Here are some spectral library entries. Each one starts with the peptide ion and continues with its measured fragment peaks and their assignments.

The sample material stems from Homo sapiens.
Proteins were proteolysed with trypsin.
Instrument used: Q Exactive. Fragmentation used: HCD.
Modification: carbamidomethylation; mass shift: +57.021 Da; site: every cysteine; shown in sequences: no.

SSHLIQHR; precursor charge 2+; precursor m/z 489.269
110.072 / 554 <Imm-H>
128.397 / 81
129.103 / 91
144.666 / 83
175.120 / 245 <y1>
276.110 / 110
294.121 / 113 <b3-H2O>
312.133 / 386 <b3>
400.987 / 490
402.237 / 461 <y6^2>
418.998 / 220
425.219 / 145 <b4>
440.238 / 249 <y3>
445.758 / 175 <y7^2>
457.269 / 91
553.325 / 646 <y4>
666.408 / 1000 <y5>
713.397 / 122
759.446 / 116
ID confidence: 0.99